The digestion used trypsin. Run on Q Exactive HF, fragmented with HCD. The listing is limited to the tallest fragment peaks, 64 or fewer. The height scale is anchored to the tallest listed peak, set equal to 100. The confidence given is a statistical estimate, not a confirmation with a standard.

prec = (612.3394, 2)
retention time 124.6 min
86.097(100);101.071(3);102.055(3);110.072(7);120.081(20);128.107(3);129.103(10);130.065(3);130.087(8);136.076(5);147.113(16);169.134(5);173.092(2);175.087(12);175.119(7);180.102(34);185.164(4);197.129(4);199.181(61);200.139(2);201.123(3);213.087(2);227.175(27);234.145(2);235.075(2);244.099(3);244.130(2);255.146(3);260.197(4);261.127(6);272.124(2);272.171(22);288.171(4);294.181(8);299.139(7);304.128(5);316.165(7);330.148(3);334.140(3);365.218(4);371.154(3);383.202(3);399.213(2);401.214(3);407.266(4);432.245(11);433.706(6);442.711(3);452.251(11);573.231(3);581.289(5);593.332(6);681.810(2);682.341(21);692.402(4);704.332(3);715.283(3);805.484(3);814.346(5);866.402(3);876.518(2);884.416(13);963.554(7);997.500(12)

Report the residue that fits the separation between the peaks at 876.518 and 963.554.
With a residue mass of 87.032, serine (S) matches the gap of 87.036.

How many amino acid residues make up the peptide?
The peptide has 11 residues.

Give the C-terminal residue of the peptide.
K, that is, lysine.

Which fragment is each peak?
86.097 Imm-L/I, 102.055 Imm-E, 120.081 Imm-F, 129.103 y1-H2O, 130.087 y1-NH3, 147.113 y1, 197.129 b2-CH4SO, 260.197 y2, 261.127 b2, 330.148 b3-H2O, 334.140 internal-GEF, 407.266 y3, 593.332 y5, 692.402 y6, 805.484 y7, 876.518 y8, 963.554 y9

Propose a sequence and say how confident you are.
LM(ox)SAIVGEFIK (99%)